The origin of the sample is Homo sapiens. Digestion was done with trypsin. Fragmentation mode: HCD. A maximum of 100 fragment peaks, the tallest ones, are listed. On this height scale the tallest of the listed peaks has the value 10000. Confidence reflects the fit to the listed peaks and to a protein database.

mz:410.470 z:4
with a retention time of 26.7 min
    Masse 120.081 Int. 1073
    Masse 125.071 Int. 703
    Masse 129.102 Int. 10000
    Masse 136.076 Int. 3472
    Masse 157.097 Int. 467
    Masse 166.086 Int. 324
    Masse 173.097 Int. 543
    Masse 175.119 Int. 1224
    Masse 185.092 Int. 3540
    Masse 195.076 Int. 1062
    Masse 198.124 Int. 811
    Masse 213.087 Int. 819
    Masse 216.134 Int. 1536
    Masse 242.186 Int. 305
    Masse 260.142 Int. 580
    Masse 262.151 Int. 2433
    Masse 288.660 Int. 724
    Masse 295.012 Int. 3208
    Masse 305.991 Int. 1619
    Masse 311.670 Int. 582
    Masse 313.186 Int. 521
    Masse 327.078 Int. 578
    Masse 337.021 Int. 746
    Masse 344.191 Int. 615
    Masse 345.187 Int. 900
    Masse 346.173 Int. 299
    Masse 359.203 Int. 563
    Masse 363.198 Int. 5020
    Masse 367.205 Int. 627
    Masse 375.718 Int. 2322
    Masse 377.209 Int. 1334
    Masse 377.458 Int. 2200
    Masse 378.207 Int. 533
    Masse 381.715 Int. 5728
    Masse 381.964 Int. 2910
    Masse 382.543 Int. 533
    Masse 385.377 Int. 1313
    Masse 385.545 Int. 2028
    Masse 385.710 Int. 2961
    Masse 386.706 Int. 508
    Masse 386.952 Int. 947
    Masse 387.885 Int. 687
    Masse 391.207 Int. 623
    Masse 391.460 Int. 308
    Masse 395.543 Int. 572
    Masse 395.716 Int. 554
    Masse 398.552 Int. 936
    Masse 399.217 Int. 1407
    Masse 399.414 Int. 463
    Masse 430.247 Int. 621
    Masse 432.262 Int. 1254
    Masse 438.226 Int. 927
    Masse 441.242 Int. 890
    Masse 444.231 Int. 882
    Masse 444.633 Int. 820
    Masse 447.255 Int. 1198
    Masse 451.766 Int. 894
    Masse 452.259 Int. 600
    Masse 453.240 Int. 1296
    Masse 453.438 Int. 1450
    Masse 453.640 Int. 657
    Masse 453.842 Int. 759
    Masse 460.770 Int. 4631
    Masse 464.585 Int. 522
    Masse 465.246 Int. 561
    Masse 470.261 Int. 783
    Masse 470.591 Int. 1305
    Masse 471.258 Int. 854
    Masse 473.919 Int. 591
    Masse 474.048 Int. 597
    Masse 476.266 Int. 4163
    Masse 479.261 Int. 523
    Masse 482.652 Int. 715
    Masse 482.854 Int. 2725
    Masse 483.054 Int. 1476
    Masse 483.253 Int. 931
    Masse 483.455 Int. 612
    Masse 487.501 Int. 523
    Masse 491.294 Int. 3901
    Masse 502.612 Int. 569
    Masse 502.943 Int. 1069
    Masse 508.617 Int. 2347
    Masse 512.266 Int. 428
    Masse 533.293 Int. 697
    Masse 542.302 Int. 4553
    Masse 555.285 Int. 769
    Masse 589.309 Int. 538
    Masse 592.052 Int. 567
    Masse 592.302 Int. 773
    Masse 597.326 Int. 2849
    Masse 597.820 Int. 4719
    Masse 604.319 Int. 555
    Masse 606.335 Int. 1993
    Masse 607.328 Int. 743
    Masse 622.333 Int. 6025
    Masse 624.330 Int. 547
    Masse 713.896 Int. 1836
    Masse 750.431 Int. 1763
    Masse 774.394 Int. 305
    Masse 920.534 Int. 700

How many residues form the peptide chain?
It has 14 residues.

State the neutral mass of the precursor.
Mass (neutral) 1637.851 Da, computed as (m/z − 1.00728) × 4.

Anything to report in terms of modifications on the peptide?
None to report.

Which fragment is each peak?
y1 +R at 175.12, y2 +S at 262.15, y3 +T at 363.20, y4 +K at 491.29, y5 +M at 622.33, y5++ at 311.67, y6 +K at 750.43, y6++ at 375.72, y7++ +L at 432.26, y8 +G at 920.53, y8++ at 460.77, y9++ +Y at 542.30, y10++ +Q at 606.34, y11+++ +K at 447.26, y12++ +S at 713.90, y12+++ at 476.27, y13+++ +P at 508.62, y13++++ at 381.72, b2 +DP at 213.09, y3-H2O at 345.19, y3-NH3 at 346.17, y3-H2O++ at 173.10, y5-H2O at 604.32, y6-NH3++ at 367.21, y8-H2O++ at 451.77, y8-NH3++ at 452.26, y9-H2O++ at 533.29, y10-H2O++ at 597.33, y10-NH3++ at 597.82, b2-H2O at 195.08, a2 at 185.09, int(SK-H2O) at 198.12, int(SK) at 216.13, int(LK) at 242.19, int(KM) at 260.14, int(PSK) at 313.19, int(SKQ) at 344.19, int(GLKM) at 430.25, int(PSKQ) at 441.24, imm Y at 136.08, y13++++ iso1 at 381.96

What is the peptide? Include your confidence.
DPSKQYGLKMKTSR
Confidence in the match: confident, 99%
Not ruled out: n/a